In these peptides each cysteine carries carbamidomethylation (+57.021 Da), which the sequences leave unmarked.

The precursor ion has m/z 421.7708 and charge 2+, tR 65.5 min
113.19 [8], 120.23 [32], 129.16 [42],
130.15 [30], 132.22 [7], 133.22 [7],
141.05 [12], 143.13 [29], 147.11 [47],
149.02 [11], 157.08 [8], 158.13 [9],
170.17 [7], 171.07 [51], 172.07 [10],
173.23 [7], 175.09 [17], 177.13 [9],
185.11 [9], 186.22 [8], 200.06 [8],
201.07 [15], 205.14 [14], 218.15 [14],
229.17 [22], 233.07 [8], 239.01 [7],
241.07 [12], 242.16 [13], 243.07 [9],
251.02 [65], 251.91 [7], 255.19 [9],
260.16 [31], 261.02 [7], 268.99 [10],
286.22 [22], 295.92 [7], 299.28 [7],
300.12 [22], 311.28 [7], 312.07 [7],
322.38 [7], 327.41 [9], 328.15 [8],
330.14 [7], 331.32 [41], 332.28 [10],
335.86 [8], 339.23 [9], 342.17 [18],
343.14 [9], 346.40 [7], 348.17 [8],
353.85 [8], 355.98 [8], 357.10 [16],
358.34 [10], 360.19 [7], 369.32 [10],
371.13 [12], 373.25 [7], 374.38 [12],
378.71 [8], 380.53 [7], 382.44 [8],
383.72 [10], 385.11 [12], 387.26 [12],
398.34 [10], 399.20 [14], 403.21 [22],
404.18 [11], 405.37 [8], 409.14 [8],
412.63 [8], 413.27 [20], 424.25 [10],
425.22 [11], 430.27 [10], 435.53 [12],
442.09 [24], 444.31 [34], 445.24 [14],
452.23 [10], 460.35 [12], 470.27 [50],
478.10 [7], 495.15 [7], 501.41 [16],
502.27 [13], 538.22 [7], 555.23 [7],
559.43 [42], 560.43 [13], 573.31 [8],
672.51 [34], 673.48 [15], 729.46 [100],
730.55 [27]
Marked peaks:
m/z 129.16: y1-H2O
m/z 143.13: a2
m/z 147.11: y1
m/z 171.07: b2
m/z 242.16: y2-H2O
m/z 260.16: y2
m/z 331.32: y3
m/z 399.20: b4
m/z 444.31: y4
m/z 445.24: y4 iso1
m/z 559.43: y5
m/z 560.43: y5 iso1
m/z 672.51: y6
m/z 673.48: y6 iso1
m/z 729.46: y7
m/z 730.55: y7 iso1
Likeliest peptide: LGLDLALK (very strong, 99%)
Mods: none
Backbone bonds with an ion: 7 of 7
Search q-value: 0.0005
Precursor neutral mass: 841.527 Da
Residues whose order the peaks leave open: none

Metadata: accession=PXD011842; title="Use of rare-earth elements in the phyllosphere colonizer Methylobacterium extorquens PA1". Taxon: Methylorubrum extorquens PA1. The digest was prepared with trypsin. How were the spectra acquired? On Orbitrap Fusion, using HCD. Fragment tolerance: 0.5 m/z.